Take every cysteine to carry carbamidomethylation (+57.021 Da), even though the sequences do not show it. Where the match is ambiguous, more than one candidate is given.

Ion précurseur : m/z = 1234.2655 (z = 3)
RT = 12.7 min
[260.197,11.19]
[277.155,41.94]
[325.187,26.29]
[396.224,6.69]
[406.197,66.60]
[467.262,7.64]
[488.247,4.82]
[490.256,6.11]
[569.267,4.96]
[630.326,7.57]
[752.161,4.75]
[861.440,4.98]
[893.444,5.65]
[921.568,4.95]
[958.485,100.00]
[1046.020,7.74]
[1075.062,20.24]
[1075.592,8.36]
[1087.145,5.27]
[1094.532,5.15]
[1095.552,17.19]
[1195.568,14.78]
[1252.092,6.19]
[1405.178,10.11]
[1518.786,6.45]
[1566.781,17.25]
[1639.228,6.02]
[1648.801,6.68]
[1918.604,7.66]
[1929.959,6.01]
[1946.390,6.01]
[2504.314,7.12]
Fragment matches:
260.197  y2
861.440  y8
958.485  y9
1095.552  y10
1518.786  y13
1195.568  y22(2+)
1252.092  y23(2+)
1566.781  y29(2+)
277.155  b2
406.197  b3
569.267  b4
893.444  b7
1094.532  y20-NH3(2+)
325.187  PQV internal
396.224  PQVA internal
467.262  PQVAA internal
630.326  PQVAAY internal
ID: YLEYPQVAAYLGQDGTNAVEFYLHPNGDISDLK, probable, 90%
Formula: C169H246N40O54 | Intensity explained: 76% | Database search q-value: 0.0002 | Precursor neutral mass: 3699.775 Da | Residues whose order the peaks leave open: Y1-L2, P5-V7, A8-Y10, G12-E20, F21-L23, N26-D31, L32-K33

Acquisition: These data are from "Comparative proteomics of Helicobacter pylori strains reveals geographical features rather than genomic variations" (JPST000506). Sample conditions: organism: Helicobacter pylori. Digestion of the proteins employed trypsin.